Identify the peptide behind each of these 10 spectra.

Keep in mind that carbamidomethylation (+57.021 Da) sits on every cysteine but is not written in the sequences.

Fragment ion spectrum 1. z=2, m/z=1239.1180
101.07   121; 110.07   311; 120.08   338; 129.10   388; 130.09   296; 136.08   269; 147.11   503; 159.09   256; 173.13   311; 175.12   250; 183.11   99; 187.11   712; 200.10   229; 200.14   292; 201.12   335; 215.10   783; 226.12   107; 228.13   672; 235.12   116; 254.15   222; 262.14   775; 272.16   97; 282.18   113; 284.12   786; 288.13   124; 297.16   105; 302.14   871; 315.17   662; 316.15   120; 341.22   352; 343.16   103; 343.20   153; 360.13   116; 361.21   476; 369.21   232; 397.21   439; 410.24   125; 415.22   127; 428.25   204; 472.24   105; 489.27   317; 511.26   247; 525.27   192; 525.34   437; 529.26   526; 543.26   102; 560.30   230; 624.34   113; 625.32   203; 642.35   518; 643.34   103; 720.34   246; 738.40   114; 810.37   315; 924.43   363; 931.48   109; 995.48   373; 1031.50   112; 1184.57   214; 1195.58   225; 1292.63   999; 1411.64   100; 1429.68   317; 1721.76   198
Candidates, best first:
1) DVSINILYEHPSLAGFCAQVDK with an M+1 precursor: very high
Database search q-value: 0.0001
Residues the ladder does not order: D1-V2, L7-E9, S12-L13, G15-F16
Ion assignments:
imm. Q: 101.07
imm. H: 110.07
imm. F: 120.08
y1-H2O: 129.10
y1-NH3: 130.09
imm. Y: 136.08
y1: 147.11
int. SI-CO: 173.13
int. SI-H2O: 183.11
a2: 187.11
int. AQ: 200.10
int. IN-CO: 200.14
int. SI: 201.12
b2: 215.10
int. IN: 228.13
int. HP: 235.12
int. SLA-H2O: 254.15
y2: 262.14
int. SLA: 272.16
b3-H2O: 284.12
b3: 302.14
int. INI: 341.22
int. QVD: 343.16
y3-H2O: 343.20
int. CAQ: 360.13
y3: 361.21
int. PSLA: 369.21
b4-H2O: 397.21
b4: 415.22
int. SINI: 428.25
y4-NH3: 472.24
y4: 489.27
b5-H2O: 511.26
b5: 529.26
y5: 560.30
b6-H2O: 624.34
b6-NH3: 625.32
b6: 642.35
y6: 720.34
b7-NH3: 738.40
y8: 924.43
y9: 995.48
y18 2+: 1031.50
y11: 1195.58
y12: 1292.63
y13: 1429.68

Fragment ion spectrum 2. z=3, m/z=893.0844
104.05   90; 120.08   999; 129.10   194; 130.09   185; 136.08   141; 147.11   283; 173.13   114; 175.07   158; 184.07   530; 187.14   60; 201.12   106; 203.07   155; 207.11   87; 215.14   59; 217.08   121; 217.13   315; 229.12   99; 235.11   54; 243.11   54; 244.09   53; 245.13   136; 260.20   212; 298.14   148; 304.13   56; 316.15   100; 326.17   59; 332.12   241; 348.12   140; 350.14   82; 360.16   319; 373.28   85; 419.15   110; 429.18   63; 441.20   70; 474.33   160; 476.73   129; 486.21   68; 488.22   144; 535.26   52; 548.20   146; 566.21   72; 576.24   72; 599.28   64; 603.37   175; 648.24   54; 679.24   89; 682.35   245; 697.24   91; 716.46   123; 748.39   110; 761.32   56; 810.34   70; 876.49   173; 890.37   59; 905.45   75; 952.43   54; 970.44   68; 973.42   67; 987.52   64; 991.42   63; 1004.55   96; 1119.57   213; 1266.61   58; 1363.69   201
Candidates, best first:
1) DSFSEMLDSISTPFDQCIETLLK with an M+1 precursor: very high
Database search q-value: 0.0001
Residues the ladder does not order: D1-S2, S4-E5, M6-L7, D8-T12, P13-F14
Ion assignments:
imm. M: 104.05
imm. F: 120.08
y1-H2O: 129.10
y1-NH3: 130.09
y1: 147.11
int. SI-CO: 173.13
a2: 175.07
y3 2+: 187.14
int. SI: 201.12
b2: 203.07
int. SF-CO: 207.11
int. TL: 215.14
int. SE: 217.08
int. LD: 229.12
int. SF: 235.11
int. DQ: 244.09
int. ML: 245.13
y2: 260.20
int. LDS-H2O: 298.14
int. LDS: 316.15
b3-H2O: 332.12
int. SEM: 348.12
b3: 350.14
int. MLD: 360.16
y3: 373.28
b4-H2O: 419.15
y4: 474.33
int. PFDQ: 488.22
b5-H2O: 548.20
b5: 566.21
y5: 603.37
int. PFDQC: 648.24
b6-H2O: 679.24
y11 2+: 682.35
y6: 716.46
b7: 810.34
y7: 876.49
y8-NH3: 987.52
y8: 1004.55
y9: 1119.57
y11: 1363.69

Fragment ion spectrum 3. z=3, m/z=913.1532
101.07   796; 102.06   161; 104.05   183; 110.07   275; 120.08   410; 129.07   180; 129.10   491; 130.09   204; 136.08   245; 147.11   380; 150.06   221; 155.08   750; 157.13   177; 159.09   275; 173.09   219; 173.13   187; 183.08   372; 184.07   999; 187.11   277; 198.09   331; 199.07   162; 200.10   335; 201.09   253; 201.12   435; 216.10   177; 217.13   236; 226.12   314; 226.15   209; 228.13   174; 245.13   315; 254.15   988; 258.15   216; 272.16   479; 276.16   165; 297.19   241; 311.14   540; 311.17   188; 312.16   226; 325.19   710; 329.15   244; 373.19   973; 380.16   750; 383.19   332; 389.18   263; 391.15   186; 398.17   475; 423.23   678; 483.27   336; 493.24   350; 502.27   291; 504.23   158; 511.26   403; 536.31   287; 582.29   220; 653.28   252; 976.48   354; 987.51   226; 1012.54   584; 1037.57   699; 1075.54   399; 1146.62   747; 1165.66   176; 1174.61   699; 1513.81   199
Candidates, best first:
1) EAQSLAIPGVAWSNFKPQYLIFEK with an M+1 precursor: high
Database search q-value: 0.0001
Residues the ladder does not order: E1-A2, S4-I7, P8-A11, S13-F15, K16-L20
Ion assignments:
imm. Q: 101.07
a1: 102.06
imm. F: 120.08
y1-H2O: 129.10
y1-NH3: 130.09
imm. Y: 136.08
y1: 147.11
imm. W: 159.09
a2: 173.09
b2-H2O: 183.08
b2: 201.09
int. GVA: 228.13
int. PGV: 254.15
y2-H2O: 258.15
int. SLA: 272.16
y2: 276.16
b3-H2O: 311.14
int. PGVA: 325.19
b3: 329.15
int. PQY: 389.18
b4-H2O: 398.17
y3: 423.23
int. PQYL: 502.27
y4: 536.31
b6-H2O: 582.29
y17 2+: 1012.54
b11: 1037.57
y9: 1165.66
y12: 1513.81

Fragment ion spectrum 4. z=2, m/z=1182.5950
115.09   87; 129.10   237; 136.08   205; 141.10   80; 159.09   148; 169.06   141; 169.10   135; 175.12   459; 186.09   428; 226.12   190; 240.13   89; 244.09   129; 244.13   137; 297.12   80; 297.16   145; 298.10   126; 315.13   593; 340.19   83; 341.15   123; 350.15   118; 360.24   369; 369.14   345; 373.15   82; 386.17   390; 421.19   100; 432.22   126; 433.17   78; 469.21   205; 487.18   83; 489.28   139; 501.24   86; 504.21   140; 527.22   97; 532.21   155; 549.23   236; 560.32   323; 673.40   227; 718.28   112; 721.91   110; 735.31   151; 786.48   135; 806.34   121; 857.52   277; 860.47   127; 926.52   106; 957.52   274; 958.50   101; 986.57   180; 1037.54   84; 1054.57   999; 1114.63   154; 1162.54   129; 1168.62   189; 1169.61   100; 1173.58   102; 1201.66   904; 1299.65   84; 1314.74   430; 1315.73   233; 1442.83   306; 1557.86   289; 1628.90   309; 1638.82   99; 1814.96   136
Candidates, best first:
1) ANEAYWADKISQEALLAEGKR with an M+1 precursor: very high
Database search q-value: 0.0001
Residues the ladder does not order: A1-N2, G19-K20
Ion assignments:
imm. Y: 136.08
imm. W: 159.09
b2-NH3: 169.06
y1: 175.12
b2: 186.09
int. NE: 244.09
int. DK: 244.13
b3-H2O: 297.12
b3-NH3: 298.10
b3: 315.13
int. YW: 350.15
y3: 360.24
b4-NH3: 369.14
int. WAD: 373.15
b4: 386.17
int. AYW: 421.19
y4: 489.28
int. WADK: 501.24
b5-NH3: 532.21
b5: 549.23
y5: 560.32
y6: 673.40
b6-NH3: 718.28
y13 2+: 721.91
b6: 735.31
y7: 786.48
b7: 806.34
y8: 857.52
y9: 986.57
y10: 1114.63
b10: 1162.54
parent-NH3 2+: 1173.58
y11: 1201.66
y12: 1314.74
y13: 1442.83
y14: 1557.86
y15: 1628.90
y16: 1814.96

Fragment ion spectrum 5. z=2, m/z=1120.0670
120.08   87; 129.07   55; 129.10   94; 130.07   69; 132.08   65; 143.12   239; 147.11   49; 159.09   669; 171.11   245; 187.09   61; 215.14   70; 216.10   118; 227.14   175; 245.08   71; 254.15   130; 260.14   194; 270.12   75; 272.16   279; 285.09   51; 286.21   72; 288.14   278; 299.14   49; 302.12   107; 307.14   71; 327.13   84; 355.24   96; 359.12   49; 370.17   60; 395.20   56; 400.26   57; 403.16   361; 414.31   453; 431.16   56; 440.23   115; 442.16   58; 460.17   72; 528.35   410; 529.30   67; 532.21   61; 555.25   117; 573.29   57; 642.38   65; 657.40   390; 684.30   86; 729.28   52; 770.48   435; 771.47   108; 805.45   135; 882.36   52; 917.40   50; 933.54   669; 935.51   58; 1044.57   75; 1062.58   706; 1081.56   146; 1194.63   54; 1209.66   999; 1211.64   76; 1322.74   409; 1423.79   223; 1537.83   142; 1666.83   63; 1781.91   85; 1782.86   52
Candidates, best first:
1) GITWDENTLFEYLENPK[+42.0470]K: high
Residues the ladder does not order: G1-I2, D5-E6, P16-K17
Ion assignments:
imm. F: 120.08
y1-H2O: 129.10
a2: 143.12
y1: 147.11
imm. W: 159.09
b2: 171.11
int. IT: 215.14
int. NT: 216.10
int. DE: 245.08
b3-H2O: 254.15
int. TW-CO: 260.14
int. TW-H2O: 270.12
b3: 272.16
int. TW: 288.14
int. WD: 302.12
int. DEN: 359.12
int. TWD: 403.16
y3: 414.31
int. WDE: 431.16
b4-H2O: 440.23
int. DENT: 460.17
y4: 528.35
int. TWDE: 532.21
b5-H2O: 555.25
y5: 657.40
b6-H2O: 684.30
y6: 770.48
b8: 917.40
y7: 933.54
y8-H2O: 1044.57
y8: 1062.58
y9: 1209.66
y10: 1322.74
y11: 1423.79
y12: 1537.83
y14: 1781.91

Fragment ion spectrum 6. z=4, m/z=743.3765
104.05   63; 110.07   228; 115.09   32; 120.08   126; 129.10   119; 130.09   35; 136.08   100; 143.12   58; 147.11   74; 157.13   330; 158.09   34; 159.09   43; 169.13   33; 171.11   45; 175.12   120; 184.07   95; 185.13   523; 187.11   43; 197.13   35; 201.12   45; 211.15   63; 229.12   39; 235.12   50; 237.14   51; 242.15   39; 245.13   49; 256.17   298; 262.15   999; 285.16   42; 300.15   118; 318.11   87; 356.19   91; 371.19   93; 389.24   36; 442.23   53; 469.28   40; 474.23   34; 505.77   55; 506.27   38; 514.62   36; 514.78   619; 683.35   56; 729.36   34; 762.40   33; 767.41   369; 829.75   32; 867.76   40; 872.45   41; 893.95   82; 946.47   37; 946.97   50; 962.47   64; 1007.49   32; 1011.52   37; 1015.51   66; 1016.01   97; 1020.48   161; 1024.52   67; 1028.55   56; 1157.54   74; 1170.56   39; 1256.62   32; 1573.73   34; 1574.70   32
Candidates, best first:
1) LAAIDAMVHPFFDELRDPSTRLPDSR with an M+1 precursor: high
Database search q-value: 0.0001
Residues the ladder does not order: L1-A2, D5-H9, P10-D17, P18-L22, P23-D24
Ion assignments:
imm. M: 104.05
imm. H: 110.07
imm. F: 120.08
a2: 157.13
y1-NH3: 158.09
y1: 175.12
b2: 185.13
int. ID-CO: 201.12
int. LP: 211.15
int. ID: 229.12
int. HP: 235.12
int. VH: 237.14
y2-NH3: 245.13
b3: 256.17
y2: 262.15
y5-H2O 2+: 285.16
int. AID: 300.15
int. DAM: 318.11
int. AAID: 371.19
y4: 474.23
y9-H2O 2+: 505.77
y9-NH3 2+: 506.27
y9 2+: 514.78
y17 3+: 683.35
y13-H2O 2+: 762.40
y22 3+: 867.76
y15-NH3 2+: 893.95
b17-H2O 2+: 962.47
y9-NH3: 1011.52
y17-H2O 2+: 1015.51
y17-NH3 2+: 1016.01
y17 2+: 1024.52
y9: 1028.55

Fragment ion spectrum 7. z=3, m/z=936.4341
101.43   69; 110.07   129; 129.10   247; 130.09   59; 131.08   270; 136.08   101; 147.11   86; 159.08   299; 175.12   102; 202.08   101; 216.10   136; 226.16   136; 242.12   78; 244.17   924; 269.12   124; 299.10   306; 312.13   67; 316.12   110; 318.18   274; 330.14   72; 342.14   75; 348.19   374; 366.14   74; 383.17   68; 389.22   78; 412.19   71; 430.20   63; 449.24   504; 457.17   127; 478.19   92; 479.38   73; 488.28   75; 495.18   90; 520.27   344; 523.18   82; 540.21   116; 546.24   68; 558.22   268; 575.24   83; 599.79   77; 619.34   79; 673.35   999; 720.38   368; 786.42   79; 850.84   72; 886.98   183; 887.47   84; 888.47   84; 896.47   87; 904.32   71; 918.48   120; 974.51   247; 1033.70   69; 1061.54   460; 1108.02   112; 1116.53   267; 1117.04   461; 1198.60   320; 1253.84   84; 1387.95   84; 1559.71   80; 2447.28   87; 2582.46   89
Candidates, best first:
1) SASNNTPGNNYSSSNIHSSTLPSSSAPK with an M+1 precursor: high
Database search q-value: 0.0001
Residues the ladder does not order: S1-A2, S3-T6, P7-I16, S19-T20, P22-A26
Ion assignments:
imm. H: 110.07
y1-H2O: 129.10
y1-NH3: 130.09
a2: 131.08
imm. Y: 136.08
y1: 147.11
b2: 159.08
int. SN: 202.08
int. NT: 216.10
y2-H2O: 226.16
y2: 244.17
int. PGN: 269.12
int. SNN: 316.12
int. NNT: 330.14
b4-H2O: 342.14
int. PGNN: 383.17
b5-NH3: 457.17
b6-NH3: 558.22
b6: 575.24
y7: 673.35
y8: 786.42
y10: 974.51
y11: 1061.54
y22-NH3 2+: 1108.02
y22 2+: 1116.53
y22 2+ isotope: 1117.04
y12: 1198.60

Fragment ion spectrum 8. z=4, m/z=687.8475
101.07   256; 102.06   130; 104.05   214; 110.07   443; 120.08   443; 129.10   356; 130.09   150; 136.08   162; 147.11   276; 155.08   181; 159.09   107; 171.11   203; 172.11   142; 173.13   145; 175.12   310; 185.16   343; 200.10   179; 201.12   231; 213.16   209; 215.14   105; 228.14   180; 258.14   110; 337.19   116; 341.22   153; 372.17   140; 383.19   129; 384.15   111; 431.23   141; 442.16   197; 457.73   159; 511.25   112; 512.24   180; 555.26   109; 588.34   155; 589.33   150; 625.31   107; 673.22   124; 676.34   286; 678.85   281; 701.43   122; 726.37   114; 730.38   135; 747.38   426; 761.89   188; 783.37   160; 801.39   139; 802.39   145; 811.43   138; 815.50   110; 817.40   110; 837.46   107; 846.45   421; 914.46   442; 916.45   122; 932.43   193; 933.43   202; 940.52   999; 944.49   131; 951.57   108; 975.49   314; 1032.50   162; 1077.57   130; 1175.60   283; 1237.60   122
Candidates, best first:
1) IVQPGDNCELVATLCHPIAVEAGQR with an M+1 precursor: high
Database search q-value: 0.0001
Residues the ladder does not order: I1-V2, P4-L10, T13-L14, P17-I18, A19-E21, A22-Q24
Ion assignments:
imm. Q: 101.07
imm. E: 102.06
imm. H: 110.07
y1: 175.12
a2: 185.16
b2: 213.16
b3: 341.22
y4: 431.23
int. PGDNCE: 673.22
y13 2+: 726.37
y7: 730.38
y14 2+: 761.89
y15 2+: 811.43
y9: 940.52
y10: 1077.57
y11: 1237.60

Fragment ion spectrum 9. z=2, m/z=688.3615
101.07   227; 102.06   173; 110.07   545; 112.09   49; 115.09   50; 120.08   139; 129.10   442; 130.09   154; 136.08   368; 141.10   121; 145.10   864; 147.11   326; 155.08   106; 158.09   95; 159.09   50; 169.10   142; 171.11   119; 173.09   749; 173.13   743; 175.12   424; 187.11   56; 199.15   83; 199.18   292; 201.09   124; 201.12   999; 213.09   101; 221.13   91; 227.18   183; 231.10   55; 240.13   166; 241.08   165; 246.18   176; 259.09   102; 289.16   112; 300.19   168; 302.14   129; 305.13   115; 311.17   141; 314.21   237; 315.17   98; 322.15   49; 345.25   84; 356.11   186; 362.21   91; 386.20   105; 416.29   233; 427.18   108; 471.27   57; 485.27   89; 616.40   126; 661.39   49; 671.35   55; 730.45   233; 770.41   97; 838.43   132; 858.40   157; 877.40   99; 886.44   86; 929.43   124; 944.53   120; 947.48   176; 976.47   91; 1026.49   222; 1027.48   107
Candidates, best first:
1) TAEEDVNSIAVVK with an M+1 precursor: very high
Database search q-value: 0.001
Residues the ladder does not order: T1-A2, D5-V6, S8-I9
Ion assignments:
imm. E: 102.06
y1-H2O: 129.10
y1-NH3: 130.09
a2: 145.10
y1: 147.11
b2-H2O: 155.08
b2: 173.09
y2: 246.18
y6-NH3 2+: 300.19
b3: 302.14
int. NSI: 315.17
y3: 345.25
int. NSIA: 386.20
y4: 416.29
y6: 616.40
y7: 730.45
y9: 944.53

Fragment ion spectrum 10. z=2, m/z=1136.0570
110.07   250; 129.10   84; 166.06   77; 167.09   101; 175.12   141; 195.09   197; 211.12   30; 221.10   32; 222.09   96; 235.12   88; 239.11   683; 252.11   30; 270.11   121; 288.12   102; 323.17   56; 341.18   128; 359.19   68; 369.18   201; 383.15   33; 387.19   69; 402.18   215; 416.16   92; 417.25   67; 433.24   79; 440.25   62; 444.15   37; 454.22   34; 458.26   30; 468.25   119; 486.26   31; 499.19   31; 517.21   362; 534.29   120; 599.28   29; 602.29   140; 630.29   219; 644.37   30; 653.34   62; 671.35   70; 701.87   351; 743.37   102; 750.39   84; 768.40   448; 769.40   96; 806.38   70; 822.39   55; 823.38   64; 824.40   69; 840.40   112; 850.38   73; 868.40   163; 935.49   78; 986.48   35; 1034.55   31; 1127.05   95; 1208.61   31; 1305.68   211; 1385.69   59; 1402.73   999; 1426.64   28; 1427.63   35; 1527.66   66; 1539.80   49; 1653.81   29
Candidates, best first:
1) EGTVVMNHPPSSVYQQVIER with an M+1 precursor: very high
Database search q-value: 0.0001
Residues the ladder does not order: E1-T3, S11-V13, Y14-Q15, Q16-V17, I18-E19
Ion assignments:
imm. H: 110.07
y1: 175.12
int. HP: 235.12
int. NH: 252.11
b3-H2O: 270.11
b3: 288.12
a4: 359.19
b4-H2O: 369.18
int. MNH: 383.15
b4: 387.19
y3: 417.25
a5: 458.26
b5-H2O: 468.25
b5: 486.26
b6-H2O: 599.28
y5: 644.37
y11 2+: 653.34
y12 2+: 701.87
a8: 840.40
b8-H2O: 850.38
b8: 868.40
y7: 935.49
parent-NH3 2+: 1127.05
y10: 1208.61
y11: 1305.68
y12: 1402.73
y13: 1539.80
y14: 1653.81

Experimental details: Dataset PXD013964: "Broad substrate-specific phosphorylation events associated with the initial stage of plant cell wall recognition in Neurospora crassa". Organism: Neurospora crassa. The sample: strain: FGSC 2489; genotype: wild type; medium: Vogel's salts, pre-grown on 2% sucrose; treatment: cellobiose; dose: 0.5%; time: 2 minute. Digest: trypsin. The mass spectrometer was Q Exactive.